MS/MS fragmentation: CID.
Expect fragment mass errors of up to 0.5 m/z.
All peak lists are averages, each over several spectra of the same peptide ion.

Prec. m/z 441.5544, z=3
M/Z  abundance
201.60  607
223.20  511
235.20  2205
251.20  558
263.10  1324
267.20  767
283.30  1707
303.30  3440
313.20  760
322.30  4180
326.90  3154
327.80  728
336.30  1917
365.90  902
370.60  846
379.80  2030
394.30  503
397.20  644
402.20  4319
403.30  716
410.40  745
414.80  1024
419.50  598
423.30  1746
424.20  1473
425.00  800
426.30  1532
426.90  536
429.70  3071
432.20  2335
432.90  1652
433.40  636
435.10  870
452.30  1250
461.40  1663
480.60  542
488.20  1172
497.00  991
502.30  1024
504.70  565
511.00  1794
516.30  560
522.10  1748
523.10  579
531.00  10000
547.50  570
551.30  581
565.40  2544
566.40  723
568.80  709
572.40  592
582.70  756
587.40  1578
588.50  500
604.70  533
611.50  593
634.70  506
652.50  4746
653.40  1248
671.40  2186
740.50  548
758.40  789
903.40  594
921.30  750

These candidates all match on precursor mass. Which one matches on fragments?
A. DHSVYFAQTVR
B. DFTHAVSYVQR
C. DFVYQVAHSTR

The answer is B.

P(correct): 99%
Identified fragments: 303.30 (y2), 402.20 (y3), 565.40 (y4), 283.30 (y4²⁺), 652.50 (y5), 326.90 (y5²⁺), 480.60 (y8²⁺), 531.00 (y9²⁺), 263.10 (b2), 251.20 (b4²⁺), 572.40 (b5), 671.40 (b6), 758.40 (b7), 379.80 (b7²⁺), 461.40 (b8²⁺), 511.00 (b9²⁺), 452.30 (b8-H2O²⁺), 235.20 (a2), 336.30 (b6²⁺ or a3), 403.30 (y3 M+1), 566.40 (y4 M+1), 653.40 (y5 M+1)